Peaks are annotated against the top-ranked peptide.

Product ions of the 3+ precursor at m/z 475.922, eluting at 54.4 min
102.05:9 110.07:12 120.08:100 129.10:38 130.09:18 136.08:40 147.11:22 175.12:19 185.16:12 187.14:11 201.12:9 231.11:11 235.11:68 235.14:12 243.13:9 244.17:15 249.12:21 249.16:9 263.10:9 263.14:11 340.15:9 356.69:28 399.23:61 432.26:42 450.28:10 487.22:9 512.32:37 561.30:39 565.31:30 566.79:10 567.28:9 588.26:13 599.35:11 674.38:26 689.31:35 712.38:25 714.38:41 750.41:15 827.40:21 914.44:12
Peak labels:
147.11	y1+ +K
450.28	y3+ +RF
565.31	y4+ +D
712.38	y5+ +F
356.69	y5++
827.40	y6+ +D
914.44	y7+ +S
399.23	b3+ +RLE
512.32	b4+ +L
599.35	b5+ +S
714.38	b6+ +D
566.79	b9++ +FDR
129.10	y1-H2O+
130.09	y1-NH3+
201.12	int LS
235.11	int DF-CO
243.13	int LE
263.10	int DF
102.05	Imm-E
120.08	Imm-F
Proposed peptide: RLELSDFDRFK (confidence 99%)
Modifications: none | Monoisotopic mass: 1424.7412 Da | Explained intensity: 61% | Backbone bonds with an ion: 8 of 10 | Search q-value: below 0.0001 | Organism: Nasonia vitripennis

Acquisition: Sample organism: Nasonia vitripennis. For digestion, trypsin was used. Instrument: Q Exactive HF.